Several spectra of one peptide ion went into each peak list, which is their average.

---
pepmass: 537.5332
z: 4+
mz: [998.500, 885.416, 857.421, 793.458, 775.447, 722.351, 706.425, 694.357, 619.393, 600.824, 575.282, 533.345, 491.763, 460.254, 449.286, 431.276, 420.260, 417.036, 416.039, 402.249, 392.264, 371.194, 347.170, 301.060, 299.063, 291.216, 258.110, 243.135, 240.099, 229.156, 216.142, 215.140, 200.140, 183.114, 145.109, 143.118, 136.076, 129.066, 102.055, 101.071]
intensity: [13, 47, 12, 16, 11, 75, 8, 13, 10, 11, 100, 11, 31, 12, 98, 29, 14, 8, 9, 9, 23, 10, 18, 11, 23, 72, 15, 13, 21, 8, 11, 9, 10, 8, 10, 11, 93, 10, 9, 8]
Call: (itraq4)-SDLDFYLEQVSSGIGTK(itraq4)
Confidence in the match: 0.99
Next best: none in contention
Modified residues: an iTRAQ 4-plex tag on the N-terminus and an iTRAQ 4-plex tag on K17
Theoretical neutral mass: 2146.1037 Da
Matched intensity: 81%
Cleavages seen: 12 of 16
From protein: Multidrug resistance protein 1 (PF3D7_0523000, Q7K6A5)
Organism: Plasmodium falciparum
Residues the ladder does not order: S1-D2, E8-V10, G13-I14
What each peak is: 575.282 b4, 449.286 y3, 136.076 Y immonium, 722.351 b5, 291.216 y1, 885.416 b6, 431.276 y3-H2O, 392.264 y2, 240.099 int. EQ-H2O, 347.170 b2, 793.458 y7, 258.110 int. EQ, 998.500 b7, 243.135 int. LE, 694.357 a5, 857.421 a6, 460.254 b3, 216.142 y3-H2O^2, 775.447 y7-H2O, 619.393 y5, 371.194 int. LEQ, 145.109 tag ion, 215.140 int. LE-CO, 102.055 E immonium, 706.425 y6, 101.071 Q immonium

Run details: Sample species: Plasmodium falciparum. Precursors were fragmented using HCD.